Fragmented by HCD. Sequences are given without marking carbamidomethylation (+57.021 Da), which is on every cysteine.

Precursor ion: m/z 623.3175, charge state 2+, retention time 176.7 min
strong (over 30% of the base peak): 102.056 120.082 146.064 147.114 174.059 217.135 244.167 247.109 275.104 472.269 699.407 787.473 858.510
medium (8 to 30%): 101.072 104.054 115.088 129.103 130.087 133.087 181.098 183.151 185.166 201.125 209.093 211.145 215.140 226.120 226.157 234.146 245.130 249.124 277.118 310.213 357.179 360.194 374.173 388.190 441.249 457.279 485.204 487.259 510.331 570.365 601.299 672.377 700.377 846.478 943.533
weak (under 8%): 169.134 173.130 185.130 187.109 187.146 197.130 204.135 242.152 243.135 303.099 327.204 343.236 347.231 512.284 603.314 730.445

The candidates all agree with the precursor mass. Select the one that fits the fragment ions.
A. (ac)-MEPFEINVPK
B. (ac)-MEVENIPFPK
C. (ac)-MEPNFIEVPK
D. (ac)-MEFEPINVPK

Candidate A. Compare the matched b and y ions: 11 for A, 6 for B, 8 for C and 9 for D.

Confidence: 99%
Marked peaks: 244.167 -> y2 | 472.269 -> y8²⁺ | 275.104 -> a2 | 120.082 -> Imm-F | 174.059 -> b1 | 217.135 -> internal-PF-CO | 102.056 -> Imm-E | 699.407 -> y6 | 147.114 -> y1 | 146.064 -> a1 | 374.173 -> internal-EPF | 846.478 -> y7 | 943.533 -> y8 | 129.103 -> y1-H2O | 570.365 -> y5 | 215.140 -> internal-EI-CO | 601.299 -> internal-PFEIN | 245.130 -> internal-PF | 104.054 -> Imm-M | 277.118 -> internal-FE | 130.087 -> y1-NH3 | 457.279 -> y4 | 226.157 -> y2-H2O | 487.259 -> internal-PFEI | 357.179 -> internal-EIN | 249.124 -> internal-FE-CO | 303.099 -> b2 | 197.130 -> internal-VP | 343.236 -> y3 | 169.134 -> internal-VP-CO | 243.135 -> internal-EI | 327.204 -> internal-INV